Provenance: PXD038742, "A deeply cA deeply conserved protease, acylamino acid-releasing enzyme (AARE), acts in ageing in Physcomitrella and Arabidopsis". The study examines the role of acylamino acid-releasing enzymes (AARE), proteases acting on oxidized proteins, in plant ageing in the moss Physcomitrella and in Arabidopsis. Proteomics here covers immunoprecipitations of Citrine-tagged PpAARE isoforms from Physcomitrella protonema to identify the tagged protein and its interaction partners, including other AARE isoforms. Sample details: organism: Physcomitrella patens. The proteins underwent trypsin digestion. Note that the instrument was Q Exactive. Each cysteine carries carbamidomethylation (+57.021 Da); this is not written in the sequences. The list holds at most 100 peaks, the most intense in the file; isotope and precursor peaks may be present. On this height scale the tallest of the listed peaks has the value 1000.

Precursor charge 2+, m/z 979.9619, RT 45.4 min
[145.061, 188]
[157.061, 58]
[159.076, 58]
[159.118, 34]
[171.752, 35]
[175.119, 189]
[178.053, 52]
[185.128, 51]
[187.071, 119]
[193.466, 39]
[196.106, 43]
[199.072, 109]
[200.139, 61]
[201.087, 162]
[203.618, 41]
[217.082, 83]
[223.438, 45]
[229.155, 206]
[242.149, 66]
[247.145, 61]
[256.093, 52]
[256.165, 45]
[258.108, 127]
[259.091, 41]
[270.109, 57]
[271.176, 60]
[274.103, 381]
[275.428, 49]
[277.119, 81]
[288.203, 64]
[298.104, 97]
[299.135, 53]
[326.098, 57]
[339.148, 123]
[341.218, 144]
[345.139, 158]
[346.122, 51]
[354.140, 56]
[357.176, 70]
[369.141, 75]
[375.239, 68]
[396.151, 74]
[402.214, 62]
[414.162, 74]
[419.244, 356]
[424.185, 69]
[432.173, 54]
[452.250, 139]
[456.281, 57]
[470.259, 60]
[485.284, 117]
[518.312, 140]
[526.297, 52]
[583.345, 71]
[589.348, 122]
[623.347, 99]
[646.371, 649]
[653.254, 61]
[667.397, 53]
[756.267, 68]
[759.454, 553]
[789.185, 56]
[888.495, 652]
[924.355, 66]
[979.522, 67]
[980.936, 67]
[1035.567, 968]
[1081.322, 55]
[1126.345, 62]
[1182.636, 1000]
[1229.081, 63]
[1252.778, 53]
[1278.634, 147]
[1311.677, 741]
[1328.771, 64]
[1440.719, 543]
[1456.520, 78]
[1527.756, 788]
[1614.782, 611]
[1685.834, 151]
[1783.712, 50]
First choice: SGEASSEEFFELGAVMLR
Conf.: 99%
Theoretical neutral mass: 1957.9091 Da | Mass error: +0.1 ppm | Intensity explained: 76% | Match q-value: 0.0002 | Residues whose order the peaks leave open: S1-G2
Annotation: 145.061 b2, 159.076 int AS, 175.119 y1, 187.071 int GE, 199.072 int SE-H2O, 201.087 int EA, 217.082 int SE, 242.149 int LGA, 256.093 b3-H2O, 258.108 int GEA, 259.091 int EE, 271.176 y2-NH3, 274.103 b3, 277.119 int EF, 288.203 y2, 341.218 int LGAV, 345.139 b4, 346.122 int SEE, 402.214 y3-NH3, 414.162 b5-H2O, 419.244 y3, 424.185 int EFF, 432.173 b5, 518.312 y4, 589.348 y5, 646.371 y6, 759.454 y7, 888.495 y8, 924.355 b9, 1035.567 y9, 1182.636 y10, 1311.677 y11, 1440.719 y12, 1527.756 y13, 1614.782 y14, 1685.834 y15